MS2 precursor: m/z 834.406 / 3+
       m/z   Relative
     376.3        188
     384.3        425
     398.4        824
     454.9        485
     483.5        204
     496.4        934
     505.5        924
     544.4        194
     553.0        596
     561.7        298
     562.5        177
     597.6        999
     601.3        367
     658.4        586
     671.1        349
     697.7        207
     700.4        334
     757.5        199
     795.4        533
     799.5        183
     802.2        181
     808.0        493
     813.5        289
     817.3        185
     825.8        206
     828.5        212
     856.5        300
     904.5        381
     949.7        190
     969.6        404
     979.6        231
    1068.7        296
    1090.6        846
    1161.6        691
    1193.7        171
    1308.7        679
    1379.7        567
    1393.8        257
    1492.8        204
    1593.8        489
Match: GRGASDNHITIAFAGEGQDIDTGAK
Match confidence: firm, 99%
PTMs: none
Chemical formula: C104H165N33O39
Calculated mass: 2500.1942 Da
Bond coverage: 12 of 24
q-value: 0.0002
Assignments:
m/z 376.3: y4
m/z 398.4: b8++
m/z 454.9: b9++
m/z 505.5: b10++
m/z 544.4: b6
m/z 561.7: b11++
m/z 597.6: b12++
m/z 658.4: b7
m/z 671.1: b13++
m/z 697.7: b14-H2O++
m/z 757.5: y23-H2O+++
m/z 795.4: b8
m/z 799.5: b16++
m/z 904.5: y9
m/z 949.7: b19++
m/z 979.6: y19++
m/z 1090.6: y11
m/z 1161.6: y12
m/z 1193.7: b12
m/z 1308.7: y13
m/z 1379.7: y14
m/z 1393.8: b14-H2O
m/z 1492.8: y15
m/z 1593.8: y16

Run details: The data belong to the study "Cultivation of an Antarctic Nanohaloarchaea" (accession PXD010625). Digestion enzyme: trypsin. MS used: Orbitrap Fusion Lumos. The fragment scans are low resolution (about ±0.5 m/z).